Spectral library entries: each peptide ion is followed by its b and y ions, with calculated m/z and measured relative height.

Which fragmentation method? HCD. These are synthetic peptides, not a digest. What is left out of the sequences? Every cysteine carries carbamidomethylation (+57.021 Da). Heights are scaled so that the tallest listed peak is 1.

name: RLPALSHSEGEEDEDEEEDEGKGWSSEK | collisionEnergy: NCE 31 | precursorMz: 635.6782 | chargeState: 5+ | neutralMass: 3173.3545
#MZ  RelativeIntensity  annotation
147.113  0.154  y1
184.126  0.014  b3^2
270.192  0.109  b2
276.155  0.044  y2
363.187  0.105  y3
388.232  0.079  b7^2
411.211  0.028  y7^2
431.748  0.123  b8^2
438.282  0.139  b4
439.722  0.126  y8^2
450.219  0.194  y4
496.270  0.276  b9^2
504.243  0.098  y9^2
524.780  0.386  b10^2
551.366  0.147  b5
561.757  0.269  y10^2
589.302  1.000  b11^2
626.278  0.422  y11^2
636.299  0.739  y5
638.398  0.116  b6
653.823  0.682  b12^2
690.799  0.525  y12^2
693.320  0.343  y6
711.336  1.000  b13^2
755.321  0.313  y13^2
775.457  0.148  b7
775.858  0.195  b14^2
812.834  0.490  y14^2
821.415  0.040  y7
833.371  0.252  b15^2
862.489  0.034  b8
877.355  0.068  y15^2
878.437  0.147  y8
897.892  0.052  b16^2
934.869  0.044  y16^2
991.532  0.035  b9
1007.479  0.060  y9
1122.506  0.097  y10
1251.549  0.030  y11
END

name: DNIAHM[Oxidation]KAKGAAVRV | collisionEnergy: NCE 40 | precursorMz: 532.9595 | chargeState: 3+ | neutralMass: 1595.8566
#MZ  RelativeIntensity  annotation
118.086  0.014  y1
230.077  1.000  b2
258.169  0.007  y5^2
274.187  0.030  y2
276.132  0.056  b5^2
343.161  0.129  b3
350.727  0.054  y7^2
373.256  0.033  y3
386.245  0.021  y8^2
414.198  0.031  b4
444.293  0.110  y4
450.293  0.054  y9^2
513.263  0.004  b9^2
515.330  0.112  y5
523.811  0.139  y10^2
572.352  0.766  y6
592.340  0.196  y11^2
627.859  0.210  y12^2
684.401  0.049  y13^2
698.293  0.007  b6
700.446  0.267  y7
771.484  0.220  y8
826.388  0.010  b7
899.578  0.170  y9
1046.614  0.032  y10
END

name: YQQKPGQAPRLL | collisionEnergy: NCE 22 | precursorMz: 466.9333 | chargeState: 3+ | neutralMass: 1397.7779
#MZ  RelativeIntensity  annotation
132.102  0.004  y1
245.186  0.002  y2
249.674  0.022  y4^2
285.192  0.010  y5^2
292.129  0.316  b2
323.171  0.002  b5^2
349.221  0.003  y6^2
351.682  0.003  b6^2
401.287  0.003  y3
415.711  0.018  b7^2
420.188  0.024  b3
426.259  0.053  y8^2
451.230  0.057  b8^2
490.306  0.134  y9^2
498.340  0.138  y4
548.283  0.007  b4
554.335  1.000  y10^2
569.377  0.069  y5
577.807  0.002  b10^2
618.365  0.275  y11^2
634.349  0.005  b11^2
697.436  0.007  y6
702.357  0.006  b6
754.457  0.009  y7
830.416  0.005  b7
851.510  0.117  y8
901.453  0.005  b8
END

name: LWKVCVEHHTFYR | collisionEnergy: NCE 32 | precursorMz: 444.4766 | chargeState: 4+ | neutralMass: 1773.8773
#MZ  RelativeIntensity  annotation
175.119  0.209  y1
300.171  0.023  b2
338.182  0.119  y2
362.182  0.232  y5^2
430.712  0.266  y6^2
485.251  0.218  y3
492.579  0.219  y11^3
495.233  0.073  y7^2
534.263  0.023  b12^3
544.767  0.160  y8^2
554.605  0.127  y12^3
586.298  0.594  y4
624.783  0.651  y9^2
674.317  1.000  y10^2
723.357  0.445  y5
738.364  0.341  y11^2
860.416  0.244  y6
989.459  0.161  y7
1088.527  0.121  y8
1248.558  0.057  y9
END

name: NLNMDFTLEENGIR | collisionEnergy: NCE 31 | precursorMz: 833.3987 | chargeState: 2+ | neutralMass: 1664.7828
#MZ  RelativeIntensity  annotation
175.119  0.186  y1
228.134  0.807  b2
288.203  0.036  y2
342.177  0.354  b3
345.224  0.077  y3
459.267  0.224  y4
473.218  0.047  b4
588.310  0.304  y5
717.353  0.479  y6
830.437  0.556  y7
931.484  0.825  y8
1078.553  0.822  y9
1193.580  1.000  y10
1324.620  0.568  y11
1438.663  0.666  y12
END

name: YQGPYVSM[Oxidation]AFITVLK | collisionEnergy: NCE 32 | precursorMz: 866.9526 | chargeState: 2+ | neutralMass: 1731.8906
#MZ  RelativeIntensity  annotation
147.113  0.365  y1
260.197  0.431  y2
292.129  0.702  b2
349.151  0.311  b3
359.265  0.186  y3
460.313  0.510  y4
573.397  0.160  y5
692.881  0.195  y12^2
720.465  0.182  y6
791.503  0.274  y7
938.538  0.110  y8
1025.570  1.000  y9
1124.638  0.579  y10
1287.702  0.141  y11
1441.776  0.495  y13
END

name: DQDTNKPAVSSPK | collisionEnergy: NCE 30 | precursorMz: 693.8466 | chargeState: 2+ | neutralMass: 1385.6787
#MZ  RelativeIntensity  annotation
147.113  0.039  y1
244.093  0.280  b2
244.166  0.607  y2
331.198  0.169  y3
359.120  0.187  b3
407.245  0.007  y8^2
418.230  0.225  y4
460.167  0.129  b4
464.267  0.017  y9^2
514.790  0.195  y10^2
517.298  0.067  y5
572.304  0.275  y11^2
574.210  0.073  b5
588.335  0.032  y6
636.333  0.484  y12^2
685.388  1.000  y7
702.305  0.047  b6
799.358  0.007  b7
813.483  0.184  y8
870.395  0.039  b8
927.526  0.232  y9
969.464  0.076  b9
1028.573  0.172  y10
1056.496  0.041  b10
1143.600  0.298  y11
END

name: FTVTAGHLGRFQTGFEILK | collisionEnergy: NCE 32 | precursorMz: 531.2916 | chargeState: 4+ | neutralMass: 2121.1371
#MZ  RelativeIntensity  annotation
147.113  0.374  y1
249.123  0.306  b2
260.197  0.238  y2
373.281  0.090  y3
515.956  0.183  y13^3
534.963  0.233  y14^3
558.642  0.285  y15^3
592.325  1.000  y16^3
619.848  0.016  y10^2
625.348  0.750  y17^3
648.359  0.448  y11^2
659.030  0.322  y18^3
704.901  0.423  y12^2
706.413  0.062  y6
708.873  0.026  b13^2
737.383  0.099  b14^2
773.430  0.178  y13^2
801.941  0.552  y14^2
837.460  0.532  y15^2
875.439  0.051  b16^2
887.984  0.867  y16^2
END

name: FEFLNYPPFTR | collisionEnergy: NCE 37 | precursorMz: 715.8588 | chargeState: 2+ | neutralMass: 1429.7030
#MZ  RelativeIntensity  annotation
175.119  0.117  y1
276.167  0.041  y2
277.118  0.773  b2
309.174  0.044  y5^2
423.235  0.015  y3
424.187  0.163  b3
520.288  0.160  y4
617.341  1.000  y5
780.404  0.337  y6
814.377  0.006  b6
894.447  0.528  y7
1007.531  0.247  y8
1154.599  0.186  y9
1283.642  0.021  y10
END

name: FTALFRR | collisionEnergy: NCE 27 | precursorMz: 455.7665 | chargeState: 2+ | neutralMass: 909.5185
#MZ  RelativeIntensity  annotation
175.119  1.000  y1
249.123  0.554  b2
296.190  0.107  y4^2
320.160  0.186  b3
331.220  0.080  y2
331.708  0.431  y5^2
382.232  0.683  y6^2
433.245  0.086  b4
478.288  0.315  y3
580.313  0.019  b5
591.373  0.190  y4
662.410  0.461  y5
736.414  0.417  b6
763.457  0.161  y6
END

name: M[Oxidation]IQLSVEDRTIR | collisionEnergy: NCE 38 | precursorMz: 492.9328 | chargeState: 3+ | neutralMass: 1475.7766
#MZ  RelativeIntensity  annotation
175.119  0.698  y1
261.127  0.113  b2
273.180  0.807  y4^2
288.203  0.093  y2
330.693  0.573  y5^2
389.185  0.117  b3
389.251  0.174  y3
395.214  0.142  y6^2
444.749  0.213  y7^2
488.265  0.850  y8^2
544.807  0.871  y9^2
608.836  1.000  y10^2
660.379  0.035  y5
665.378  0.255  y11^2
789.421  0.027  y6
888.490  0.017  y7
975.522  0.037  y8
END